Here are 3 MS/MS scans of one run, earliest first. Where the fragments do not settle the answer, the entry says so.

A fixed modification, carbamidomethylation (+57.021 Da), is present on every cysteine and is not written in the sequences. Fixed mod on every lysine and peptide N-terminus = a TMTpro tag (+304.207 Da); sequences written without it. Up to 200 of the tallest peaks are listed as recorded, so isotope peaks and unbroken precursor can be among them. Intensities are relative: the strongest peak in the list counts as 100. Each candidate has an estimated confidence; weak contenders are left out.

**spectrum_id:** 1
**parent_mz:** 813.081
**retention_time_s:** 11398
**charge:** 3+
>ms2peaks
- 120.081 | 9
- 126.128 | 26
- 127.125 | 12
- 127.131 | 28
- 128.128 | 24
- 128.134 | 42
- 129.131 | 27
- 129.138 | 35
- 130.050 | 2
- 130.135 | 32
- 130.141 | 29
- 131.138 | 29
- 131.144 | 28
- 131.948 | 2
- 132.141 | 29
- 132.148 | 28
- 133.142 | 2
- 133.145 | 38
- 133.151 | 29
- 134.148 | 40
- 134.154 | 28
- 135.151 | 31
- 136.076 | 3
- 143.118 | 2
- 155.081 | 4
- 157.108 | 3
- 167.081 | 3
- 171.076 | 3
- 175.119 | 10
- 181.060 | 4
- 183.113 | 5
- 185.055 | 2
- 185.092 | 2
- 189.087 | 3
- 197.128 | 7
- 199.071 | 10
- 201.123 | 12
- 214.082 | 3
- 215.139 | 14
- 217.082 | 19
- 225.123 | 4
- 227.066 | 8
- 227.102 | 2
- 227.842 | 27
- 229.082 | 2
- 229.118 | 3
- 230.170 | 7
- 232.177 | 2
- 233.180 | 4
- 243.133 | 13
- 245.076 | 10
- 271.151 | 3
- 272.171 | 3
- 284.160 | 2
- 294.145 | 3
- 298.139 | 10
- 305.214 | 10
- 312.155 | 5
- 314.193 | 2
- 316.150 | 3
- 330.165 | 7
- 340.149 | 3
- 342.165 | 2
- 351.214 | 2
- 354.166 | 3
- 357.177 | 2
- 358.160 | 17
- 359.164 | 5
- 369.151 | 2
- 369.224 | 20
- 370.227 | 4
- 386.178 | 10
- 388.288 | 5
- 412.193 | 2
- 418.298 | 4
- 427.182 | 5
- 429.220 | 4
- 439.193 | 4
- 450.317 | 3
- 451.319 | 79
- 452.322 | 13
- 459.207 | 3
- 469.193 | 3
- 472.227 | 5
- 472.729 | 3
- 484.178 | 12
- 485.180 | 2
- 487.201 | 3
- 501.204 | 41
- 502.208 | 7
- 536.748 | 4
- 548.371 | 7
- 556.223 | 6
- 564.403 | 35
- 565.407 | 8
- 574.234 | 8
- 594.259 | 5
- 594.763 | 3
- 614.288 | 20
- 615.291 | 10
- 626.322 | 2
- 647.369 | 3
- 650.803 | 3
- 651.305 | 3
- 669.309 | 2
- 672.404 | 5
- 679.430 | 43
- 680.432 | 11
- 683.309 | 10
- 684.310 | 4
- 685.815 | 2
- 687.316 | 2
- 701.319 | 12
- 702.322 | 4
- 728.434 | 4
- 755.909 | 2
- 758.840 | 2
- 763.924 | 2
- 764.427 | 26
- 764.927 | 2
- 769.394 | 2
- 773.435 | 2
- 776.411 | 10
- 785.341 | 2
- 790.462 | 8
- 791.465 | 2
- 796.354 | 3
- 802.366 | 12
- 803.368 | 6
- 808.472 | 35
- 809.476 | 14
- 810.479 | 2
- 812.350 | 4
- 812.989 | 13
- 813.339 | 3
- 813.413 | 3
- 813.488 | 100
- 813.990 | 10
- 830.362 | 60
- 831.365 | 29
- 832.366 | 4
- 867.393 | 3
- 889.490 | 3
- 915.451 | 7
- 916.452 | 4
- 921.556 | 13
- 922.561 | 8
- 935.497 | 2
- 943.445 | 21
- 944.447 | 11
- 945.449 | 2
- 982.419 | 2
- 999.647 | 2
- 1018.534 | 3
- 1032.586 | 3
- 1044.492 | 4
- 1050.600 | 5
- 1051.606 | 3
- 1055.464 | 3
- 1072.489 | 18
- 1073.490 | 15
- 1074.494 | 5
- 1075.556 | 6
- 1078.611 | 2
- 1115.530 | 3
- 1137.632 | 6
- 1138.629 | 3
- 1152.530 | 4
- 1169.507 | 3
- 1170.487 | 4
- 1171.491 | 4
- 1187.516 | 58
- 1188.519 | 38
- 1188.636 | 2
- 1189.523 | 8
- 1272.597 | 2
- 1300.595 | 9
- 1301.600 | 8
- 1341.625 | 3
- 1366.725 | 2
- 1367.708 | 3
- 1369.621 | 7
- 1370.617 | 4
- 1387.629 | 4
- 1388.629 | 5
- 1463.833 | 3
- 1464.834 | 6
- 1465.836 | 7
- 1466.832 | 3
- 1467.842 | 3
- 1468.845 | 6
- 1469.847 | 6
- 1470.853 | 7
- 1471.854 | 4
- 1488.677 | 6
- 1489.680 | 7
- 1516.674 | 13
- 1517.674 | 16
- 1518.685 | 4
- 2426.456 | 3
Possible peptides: unknown

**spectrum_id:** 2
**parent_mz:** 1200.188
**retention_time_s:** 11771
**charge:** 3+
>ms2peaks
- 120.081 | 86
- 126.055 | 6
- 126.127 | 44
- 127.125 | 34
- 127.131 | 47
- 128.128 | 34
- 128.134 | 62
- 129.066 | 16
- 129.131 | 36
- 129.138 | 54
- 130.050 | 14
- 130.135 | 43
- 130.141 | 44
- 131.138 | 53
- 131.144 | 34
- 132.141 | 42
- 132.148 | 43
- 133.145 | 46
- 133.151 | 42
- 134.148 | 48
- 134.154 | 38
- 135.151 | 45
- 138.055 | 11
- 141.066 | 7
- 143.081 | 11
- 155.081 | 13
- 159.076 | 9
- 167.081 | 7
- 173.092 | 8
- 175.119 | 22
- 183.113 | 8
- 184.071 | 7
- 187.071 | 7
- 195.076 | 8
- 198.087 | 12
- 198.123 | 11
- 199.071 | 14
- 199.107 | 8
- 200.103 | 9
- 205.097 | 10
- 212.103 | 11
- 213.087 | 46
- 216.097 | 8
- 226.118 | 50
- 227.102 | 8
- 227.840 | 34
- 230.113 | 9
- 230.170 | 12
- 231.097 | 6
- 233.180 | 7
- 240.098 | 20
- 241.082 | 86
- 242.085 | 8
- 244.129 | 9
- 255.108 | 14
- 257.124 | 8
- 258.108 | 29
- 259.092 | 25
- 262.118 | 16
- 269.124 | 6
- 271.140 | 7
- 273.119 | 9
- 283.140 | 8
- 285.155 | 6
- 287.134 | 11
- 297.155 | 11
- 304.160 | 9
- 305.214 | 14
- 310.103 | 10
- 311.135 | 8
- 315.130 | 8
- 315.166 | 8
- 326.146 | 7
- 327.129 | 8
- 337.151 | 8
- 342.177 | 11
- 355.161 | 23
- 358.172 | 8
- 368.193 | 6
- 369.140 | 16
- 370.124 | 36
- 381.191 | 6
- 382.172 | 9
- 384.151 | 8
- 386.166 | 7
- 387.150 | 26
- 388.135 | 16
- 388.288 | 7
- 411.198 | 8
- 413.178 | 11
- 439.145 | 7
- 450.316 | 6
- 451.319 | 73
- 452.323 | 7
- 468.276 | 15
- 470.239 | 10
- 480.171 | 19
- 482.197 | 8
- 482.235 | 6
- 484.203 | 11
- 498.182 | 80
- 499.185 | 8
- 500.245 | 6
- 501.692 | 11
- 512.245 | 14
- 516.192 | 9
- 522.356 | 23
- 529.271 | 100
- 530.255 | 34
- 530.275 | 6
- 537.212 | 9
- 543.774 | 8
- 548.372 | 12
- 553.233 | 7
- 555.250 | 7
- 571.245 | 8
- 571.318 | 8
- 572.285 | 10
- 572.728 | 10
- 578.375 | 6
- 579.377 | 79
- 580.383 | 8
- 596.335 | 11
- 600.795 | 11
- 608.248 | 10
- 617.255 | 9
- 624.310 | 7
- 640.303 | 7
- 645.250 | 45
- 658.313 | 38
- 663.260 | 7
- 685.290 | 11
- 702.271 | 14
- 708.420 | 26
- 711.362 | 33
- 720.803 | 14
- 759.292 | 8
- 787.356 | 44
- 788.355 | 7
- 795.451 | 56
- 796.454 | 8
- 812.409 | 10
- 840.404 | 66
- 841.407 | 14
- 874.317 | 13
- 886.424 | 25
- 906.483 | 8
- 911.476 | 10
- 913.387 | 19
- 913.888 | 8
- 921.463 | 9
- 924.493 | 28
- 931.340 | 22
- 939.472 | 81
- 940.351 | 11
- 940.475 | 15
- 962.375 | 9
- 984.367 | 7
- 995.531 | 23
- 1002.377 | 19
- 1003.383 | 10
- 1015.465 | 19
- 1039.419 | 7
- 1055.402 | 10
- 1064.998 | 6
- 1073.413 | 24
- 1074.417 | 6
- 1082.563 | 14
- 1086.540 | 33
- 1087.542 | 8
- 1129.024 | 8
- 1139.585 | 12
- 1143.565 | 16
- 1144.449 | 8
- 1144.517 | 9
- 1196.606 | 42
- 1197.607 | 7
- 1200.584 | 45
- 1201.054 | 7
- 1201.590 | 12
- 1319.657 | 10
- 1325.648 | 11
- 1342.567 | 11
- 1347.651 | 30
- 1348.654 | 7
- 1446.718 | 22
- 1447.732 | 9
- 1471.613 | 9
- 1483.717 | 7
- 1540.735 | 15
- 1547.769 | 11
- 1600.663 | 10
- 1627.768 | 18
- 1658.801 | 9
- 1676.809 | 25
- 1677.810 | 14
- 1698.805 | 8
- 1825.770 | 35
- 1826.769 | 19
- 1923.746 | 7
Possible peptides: not identified

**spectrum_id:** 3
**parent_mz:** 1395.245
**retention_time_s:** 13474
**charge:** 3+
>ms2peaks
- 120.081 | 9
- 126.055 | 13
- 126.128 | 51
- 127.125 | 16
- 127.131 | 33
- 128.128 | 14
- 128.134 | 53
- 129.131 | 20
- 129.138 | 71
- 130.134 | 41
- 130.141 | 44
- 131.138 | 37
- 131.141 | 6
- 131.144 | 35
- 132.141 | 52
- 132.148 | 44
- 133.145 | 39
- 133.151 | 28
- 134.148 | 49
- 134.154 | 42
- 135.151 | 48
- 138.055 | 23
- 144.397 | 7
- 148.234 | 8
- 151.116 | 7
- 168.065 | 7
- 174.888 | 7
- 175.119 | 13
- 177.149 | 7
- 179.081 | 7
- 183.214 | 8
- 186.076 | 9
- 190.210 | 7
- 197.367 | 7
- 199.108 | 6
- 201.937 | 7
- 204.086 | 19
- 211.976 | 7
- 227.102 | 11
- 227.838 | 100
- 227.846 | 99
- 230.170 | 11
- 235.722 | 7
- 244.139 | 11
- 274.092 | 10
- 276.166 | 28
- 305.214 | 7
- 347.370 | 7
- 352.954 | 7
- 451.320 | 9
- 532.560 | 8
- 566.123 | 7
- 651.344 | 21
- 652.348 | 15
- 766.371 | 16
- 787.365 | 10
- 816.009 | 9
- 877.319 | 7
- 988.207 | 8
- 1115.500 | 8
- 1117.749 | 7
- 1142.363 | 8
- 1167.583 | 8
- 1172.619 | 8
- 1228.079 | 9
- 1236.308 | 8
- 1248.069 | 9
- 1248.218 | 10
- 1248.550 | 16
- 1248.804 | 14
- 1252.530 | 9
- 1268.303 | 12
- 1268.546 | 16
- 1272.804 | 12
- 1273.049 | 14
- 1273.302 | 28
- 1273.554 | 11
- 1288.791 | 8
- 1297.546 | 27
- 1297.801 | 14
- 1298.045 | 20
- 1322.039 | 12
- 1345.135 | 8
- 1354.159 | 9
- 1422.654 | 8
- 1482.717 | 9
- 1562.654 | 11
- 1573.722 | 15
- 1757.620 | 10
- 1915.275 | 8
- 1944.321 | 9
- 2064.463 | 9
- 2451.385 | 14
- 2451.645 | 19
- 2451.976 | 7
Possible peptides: unknown

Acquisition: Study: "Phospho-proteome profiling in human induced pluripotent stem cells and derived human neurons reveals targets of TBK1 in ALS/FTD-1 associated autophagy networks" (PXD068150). Biological source: Homo sapiens. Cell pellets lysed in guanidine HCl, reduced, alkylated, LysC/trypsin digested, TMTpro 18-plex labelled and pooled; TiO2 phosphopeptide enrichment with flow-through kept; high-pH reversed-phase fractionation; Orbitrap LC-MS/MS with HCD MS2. Sample conditions: method: TMTpro 18-plex, Orbitrap HCD MS2. The proteins underwent trypsin digestion. Ion dissociation was performed by HCD.